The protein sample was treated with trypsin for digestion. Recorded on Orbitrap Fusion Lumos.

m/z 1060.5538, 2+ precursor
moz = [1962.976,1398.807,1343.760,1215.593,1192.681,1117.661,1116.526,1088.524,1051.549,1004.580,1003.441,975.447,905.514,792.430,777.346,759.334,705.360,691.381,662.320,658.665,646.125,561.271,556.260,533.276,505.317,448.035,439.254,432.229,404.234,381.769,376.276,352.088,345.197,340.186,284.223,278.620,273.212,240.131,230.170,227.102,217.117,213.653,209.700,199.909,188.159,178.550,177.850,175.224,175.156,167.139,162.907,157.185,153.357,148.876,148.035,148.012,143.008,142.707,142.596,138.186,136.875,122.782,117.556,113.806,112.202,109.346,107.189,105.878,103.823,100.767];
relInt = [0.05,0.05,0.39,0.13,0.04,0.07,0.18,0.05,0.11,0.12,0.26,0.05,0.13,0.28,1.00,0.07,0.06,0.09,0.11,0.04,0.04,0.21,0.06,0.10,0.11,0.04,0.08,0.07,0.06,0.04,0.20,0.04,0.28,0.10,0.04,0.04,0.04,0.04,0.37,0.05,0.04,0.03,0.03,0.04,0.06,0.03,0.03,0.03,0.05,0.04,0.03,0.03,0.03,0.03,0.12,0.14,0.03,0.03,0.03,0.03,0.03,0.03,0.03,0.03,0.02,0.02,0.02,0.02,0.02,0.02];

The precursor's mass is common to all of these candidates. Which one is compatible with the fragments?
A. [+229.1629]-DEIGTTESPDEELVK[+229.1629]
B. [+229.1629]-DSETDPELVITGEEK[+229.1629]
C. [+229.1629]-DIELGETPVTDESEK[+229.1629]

B.

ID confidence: 99%
Matched peaks: PE internal at 227.102 | intact tag at 230.170 | PEL internal at 340.186 | b1 at 345.197 | y1 at 376.276 | a2 at 404.234 | b2 at 432.229 | PELV internal at 439.254 | y2 at 505.317 | a3 at 533.276 | b3 at 561.271 | b4 at 662.320 | y4 at 691.381 | b5-18 at 759.334 | b5 at 777.346 | y5 at 792.430 | y6 at 905.514 | a7 at 975.447 | b7 at 1003.441 | y7 at 1004.580 | parent-18^2 at 1051.549 | a8 at 1088.524 | b8 at 1116.526 | y8 at 1117.661 | b9 at 1215.593 | y10 at 1343.760